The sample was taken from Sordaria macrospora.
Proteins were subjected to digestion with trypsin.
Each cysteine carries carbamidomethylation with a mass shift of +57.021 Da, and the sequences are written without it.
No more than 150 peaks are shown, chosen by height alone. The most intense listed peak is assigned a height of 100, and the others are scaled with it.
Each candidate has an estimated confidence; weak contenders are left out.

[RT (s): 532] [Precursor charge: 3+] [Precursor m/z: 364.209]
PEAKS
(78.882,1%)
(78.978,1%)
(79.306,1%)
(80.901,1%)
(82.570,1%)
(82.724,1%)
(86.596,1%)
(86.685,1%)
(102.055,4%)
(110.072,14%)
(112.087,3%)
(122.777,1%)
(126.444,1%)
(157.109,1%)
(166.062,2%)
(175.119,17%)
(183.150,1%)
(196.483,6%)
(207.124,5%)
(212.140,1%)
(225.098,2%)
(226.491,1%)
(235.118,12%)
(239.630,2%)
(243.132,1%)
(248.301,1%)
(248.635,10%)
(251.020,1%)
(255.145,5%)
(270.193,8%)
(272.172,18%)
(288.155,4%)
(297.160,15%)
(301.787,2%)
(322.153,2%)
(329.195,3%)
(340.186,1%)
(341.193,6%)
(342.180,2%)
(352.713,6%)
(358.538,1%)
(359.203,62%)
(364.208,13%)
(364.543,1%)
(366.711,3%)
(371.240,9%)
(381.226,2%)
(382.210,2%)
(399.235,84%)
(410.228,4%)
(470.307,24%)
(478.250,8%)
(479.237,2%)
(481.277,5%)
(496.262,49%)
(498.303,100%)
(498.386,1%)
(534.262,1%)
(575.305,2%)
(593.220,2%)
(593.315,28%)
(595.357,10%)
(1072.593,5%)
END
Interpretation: RLEVPHSPR
Certainty: 99%
Modified residues: none
Elemental formula: C47H79N17O13
Calculated monoisotopic mass: 1089.6043 Da
Bond coverage: 7 of 8
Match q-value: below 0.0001
Precursor neutral mass: 1089.605 Da
Peak assignments: 102.055: imm. E | 110.072: imm. H | 112.087: imm. R-NH3 | 157.109: y_1-H2O | 175.119: y_1 | 207.124: internal-PH-CO | 225.098: internal-HS | 235.118: internal-PH | 239.630: y_4-H2O²⁺ | 243.132: internal-LE | 248.635: y_4²⁺ | 255.145: y_2-NH3 | 270.193: b_2 | 272.172: y_2 | 288.155: y_5-H2O²⁺ | 297.160: y_5²⁺ | 322.153: internal-PHS | 341.193: y_3-H2O | 342.180: y_3-NH3 | 359.203: y_3 | 364.208: precursor³⁺ | 364.543: precursor³⁺ iso1 | 366.711: b_6²⁺ | 371.240: a_3 | 381.226: b_3-H2O | 382.210: b_3-NH3 | 399.235: b_3 | 410.228: b_7²⁺ | 470.307: a_4 | 478.250: y_4-H2O | 479.237: y_4-NH3 | 481.277: b_4-NH3 | 496.262: y_4 | 498.303: b_4 | 575.305: y_5-H2O | 593.315: y_5 | 595.357: b_5